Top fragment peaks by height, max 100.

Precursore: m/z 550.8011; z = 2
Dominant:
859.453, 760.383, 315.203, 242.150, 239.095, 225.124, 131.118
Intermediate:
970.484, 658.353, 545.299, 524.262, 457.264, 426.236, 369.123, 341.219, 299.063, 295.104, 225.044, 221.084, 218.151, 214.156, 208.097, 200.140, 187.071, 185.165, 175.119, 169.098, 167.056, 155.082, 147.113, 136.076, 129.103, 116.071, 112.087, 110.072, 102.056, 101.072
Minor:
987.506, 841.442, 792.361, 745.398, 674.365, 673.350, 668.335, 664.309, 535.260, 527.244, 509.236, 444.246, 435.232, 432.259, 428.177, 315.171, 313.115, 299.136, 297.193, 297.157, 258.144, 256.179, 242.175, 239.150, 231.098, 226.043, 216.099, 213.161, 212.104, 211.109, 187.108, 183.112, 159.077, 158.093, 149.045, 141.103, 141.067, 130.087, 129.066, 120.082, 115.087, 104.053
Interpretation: LQVSQTEPAK (99%)
Modified residues: none
Mass error: +0.3 ppm
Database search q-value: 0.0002
Protein: Msx2-interacting protein (SPEN, Q96T58)
Measured neutral mass: 1099.588 Da
Residues the ladder does not order: none
Fragment assignments:
ion	m/z
b2	242.150
y3	315.203
y8	859.453
y7	760.383
b2-17	225.124
y1-18	129.103
y1	147.113
Q immonium	101.072
y5	545.299
y9-17	970.484
E immonium	102.056
internal PA	169.098
b3	341.219
y2	218.151
y2-18	200.140
y4-18	426.236
a2	214.156
y1-17	130.087
y3-18	297.193
internal SQ	216.099
y6	673.350
y8-18	841.442
internal TE	231.098
internal VS	187.108
internal PA-28	141.103
y9	987.506
y4	444.246

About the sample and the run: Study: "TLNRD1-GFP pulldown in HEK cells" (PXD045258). Material from Homo sapiens was analysed. Experimental condition: strain: HEK293T; material: cell lysate; genotype: transient expression of GFP; treatment: GFP bait (control); medium: DMEM with 10% fetal bovine serum; extract: GFP-Trap pulldown. Peptides were generated by digestion with trypsin. Measured on Orbitrap Fusion Lumos (HCD).